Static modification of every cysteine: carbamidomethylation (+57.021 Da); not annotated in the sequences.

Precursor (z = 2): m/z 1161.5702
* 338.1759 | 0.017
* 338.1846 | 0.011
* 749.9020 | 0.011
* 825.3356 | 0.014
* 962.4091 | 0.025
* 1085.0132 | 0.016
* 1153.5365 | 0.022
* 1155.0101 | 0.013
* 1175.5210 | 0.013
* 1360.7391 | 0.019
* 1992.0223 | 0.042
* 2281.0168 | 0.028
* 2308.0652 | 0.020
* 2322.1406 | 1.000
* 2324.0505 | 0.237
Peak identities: 338.1846 [y2 +YR], 1360.7391 [y12], 1992.0223 [y17], 825.3356 [b8], 962.4091 [b9 +H], 2322.1406 [parent]
Candidate: ASGDPYYAHPIEVAGILTEYR 0.60
Measured neutral mass: 2321.126 Da

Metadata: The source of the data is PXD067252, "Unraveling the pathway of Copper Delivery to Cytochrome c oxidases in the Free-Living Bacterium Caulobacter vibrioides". This one is from Caulobacter vibrioides NA1000. Recorded for this sample: strain: NA1000; material: whole cells. The peptides result from digestion with trypsin. Measurements were performed with timsTOF Pro as the instrument.